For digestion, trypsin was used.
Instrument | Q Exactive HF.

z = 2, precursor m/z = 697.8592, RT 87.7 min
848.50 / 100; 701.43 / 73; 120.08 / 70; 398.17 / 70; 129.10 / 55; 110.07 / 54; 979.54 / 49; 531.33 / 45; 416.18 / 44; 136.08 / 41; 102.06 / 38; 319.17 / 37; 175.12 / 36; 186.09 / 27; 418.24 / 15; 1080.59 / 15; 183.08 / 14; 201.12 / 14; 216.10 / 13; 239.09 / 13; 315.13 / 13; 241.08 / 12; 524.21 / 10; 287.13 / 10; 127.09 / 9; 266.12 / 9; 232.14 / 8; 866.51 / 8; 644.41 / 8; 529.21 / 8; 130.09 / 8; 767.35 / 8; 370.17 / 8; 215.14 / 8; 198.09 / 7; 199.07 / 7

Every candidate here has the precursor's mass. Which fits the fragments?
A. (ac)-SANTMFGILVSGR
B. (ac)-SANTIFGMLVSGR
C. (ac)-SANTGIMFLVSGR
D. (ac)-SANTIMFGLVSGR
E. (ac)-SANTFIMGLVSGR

Result: A, (ac)-SANTMFGILVSGR. Matched b and y ion counts: 12 for A, 9 for B, 9 for C, 9 for D and 9 for E.

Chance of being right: 99%
Peaks accounted for: 102.06: a1 | 120.08: F immonium | 175.12: y1 | 183.08: b2-H2O | 186.09: internal AN | 198.09: internal NT-H2O | 216.10: internal NT | 232.14: y2 | 287.13: a3 | 315.13: b3 | 319.17: y3 | 398.17: b4-H2O | 416.18: b4 | 418.24: y4 | 529.21: b5-H2O | 531.33: y5 | 644.41: y6 | 701.43: y7 | 848.50: y8 | 979.54: y9 | 1080.59: y10